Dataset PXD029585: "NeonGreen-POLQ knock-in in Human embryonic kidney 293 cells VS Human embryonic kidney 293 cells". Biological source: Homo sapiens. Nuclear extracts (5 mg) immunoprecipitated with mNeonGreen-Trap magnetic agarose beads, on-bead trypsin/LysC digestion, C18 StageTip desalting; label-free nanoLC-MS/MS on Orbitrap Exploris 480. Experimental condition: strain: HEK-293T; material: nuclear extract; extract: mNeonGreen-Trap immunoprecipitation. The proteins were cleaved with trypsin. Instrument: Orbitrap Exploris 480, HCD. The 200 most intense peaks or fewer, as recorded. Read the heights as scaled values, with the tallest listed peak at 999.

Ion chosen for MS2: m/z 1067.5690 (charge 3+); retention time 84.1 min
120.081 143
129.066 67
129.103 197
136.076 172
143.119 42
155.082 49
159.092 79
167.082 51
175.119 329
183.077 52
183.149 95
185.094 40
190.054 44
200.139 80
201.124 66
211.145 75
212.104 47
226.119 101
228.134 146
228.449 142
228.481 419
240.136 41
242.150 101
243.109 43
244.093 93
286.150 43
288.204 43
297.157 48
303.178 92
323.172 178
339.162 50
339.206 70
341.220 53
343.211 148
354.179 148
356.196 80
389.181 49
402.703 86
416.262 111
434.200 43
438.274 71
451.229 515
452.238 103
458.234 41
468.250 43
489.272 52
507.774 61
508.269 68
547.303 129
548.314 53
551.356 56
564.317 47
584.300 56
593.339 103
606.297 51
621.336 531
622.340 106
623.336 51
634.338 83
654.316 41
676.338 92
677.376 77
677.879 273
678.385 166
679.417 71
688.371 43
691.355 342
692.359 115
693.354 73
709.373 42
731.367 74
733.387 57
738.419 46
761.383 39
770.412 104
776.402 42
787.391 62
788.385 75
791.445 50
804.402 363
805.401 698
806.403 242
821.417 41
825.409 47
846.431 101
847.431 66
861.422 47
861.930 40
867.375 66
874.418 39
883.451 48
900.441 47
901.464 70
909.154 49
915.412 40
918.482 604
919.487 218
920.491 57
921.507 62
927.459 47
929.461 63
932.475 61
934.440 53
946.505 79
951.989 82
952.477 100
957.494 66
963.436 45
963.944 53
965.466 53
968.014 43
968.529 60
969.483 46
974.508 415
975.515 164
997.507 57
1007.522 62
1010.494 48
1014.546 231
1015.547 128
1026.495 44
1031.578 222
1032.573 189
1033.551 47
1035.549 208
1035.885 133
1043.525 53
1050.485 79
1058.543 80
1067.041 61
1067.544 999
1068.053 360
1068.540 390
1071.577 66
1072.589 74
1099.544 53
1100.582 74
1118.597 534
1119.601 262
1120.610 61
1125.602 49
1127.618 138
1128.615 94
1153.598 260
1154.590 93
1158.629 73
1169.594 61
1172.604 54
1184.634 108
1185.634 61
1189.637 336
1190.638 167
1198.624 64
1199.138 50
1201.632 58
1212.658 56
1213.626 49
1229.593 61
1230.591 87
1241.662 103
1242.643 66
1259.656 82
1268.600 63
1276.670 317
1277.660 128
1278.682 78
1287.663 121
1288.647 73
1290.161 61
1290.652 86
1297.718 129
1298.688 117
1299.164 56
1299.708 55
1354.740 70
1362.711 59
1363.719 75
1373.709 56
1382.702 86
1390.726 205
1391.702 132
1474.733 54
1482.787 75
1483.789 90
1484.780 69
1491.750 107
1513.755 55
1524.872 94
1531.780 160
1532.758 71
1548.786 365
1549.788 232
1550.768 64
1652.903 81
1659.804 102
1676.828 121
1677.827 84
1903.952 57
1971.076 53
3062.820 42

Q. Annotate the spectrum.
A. 143.119 a2, 175.119 y1, 183.149 int LP-CO, 200.139 int LN-CO, 201.124 int SL, 211.145 int LP, 226.119 int PQ, 228.134 int LN, 242.150 int LQ, 286.150 y2-NH3, 303.178 y2, 323.172 int PPQ, 339.206 int QPL, 341.220 int LLN, 354.179 int PQQ, 356.196 int NLQ, 416.262 y3, 438.274 int PLLN, 451.229 y8-NH3 2+, 507.774 y9-NH3 2+, 547.303 y4, 551.356 int PLLNL, 564.317 int PQQPL, 593.339 a6, 621.336 b6, 622.340 b6 iso1, 634.338 y5, 676.338 int PPQQPQ, 679.417 int PLLNLQ, 691.355 y6, 692.359 y6 iso1, 787.391 y7-H2O, 788.385 y7-NH3, 805.401 y7, 806.403 y7 iso1, 901.464 y8-NH3, 918.482 y8, 919.487 y8 iso1, 920.491 y8 iso2, 952.477 y18 2+, 957.494 b9-NH3, 974.508 b9, 975.515 b9 iso1, 1014.546 y9-NH3, 1015.547 y9-NH3 iso1, 1031.578 y9, 1032.573 y9 iso1, 1071.577 b10, 1072.589 b10 iso1, 1100.582 y10-H2O, 1118.597 y10, 1119.601 y10 iso1, 1120.610 y10 iso2, 1172.604 y11-NH3, 1184.634 b11, 1185.634 b11 iso1, 1189.637 y11, 1190.638 y11 iso1, 1259.656 y12-NH3, 1276.670 y12, 1297.718 b12, 1373.709 y13-NH3, 1390.726 y13, 1474.733 y14-NH3, 1491.750 y14, 1524.872 b14, 1531.780 y15-NH3, 1548.786 y15, 1549.788 y15 iso1, 1652.903 b15, 1659.804 y16-NH3, 1676.828 y16, 1677.827 y16 iso1, 1903.952 y18

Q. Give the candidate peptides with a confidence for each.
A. {"GLPPQQPQQPLLNLQGTNSASLLNGSMLQR": "99%"}

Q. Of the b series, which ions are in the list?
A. b6, b9, b10, b11, b12, b14 and b15.

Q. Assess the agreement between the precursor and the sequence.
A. Using the theoretical m/z of 1067.5663, one obtains an error of +2.5 ppm.

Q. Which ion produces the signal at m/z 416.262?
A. The peak at m/z 416.262 is y3: the last 3 residues (LQR), charge 1+.

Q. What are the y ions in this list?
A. y1, y2, y3, y4, y5, y6, y7, y8, y9, y10, y11, y12, y13, y14, y15, y16 and y18.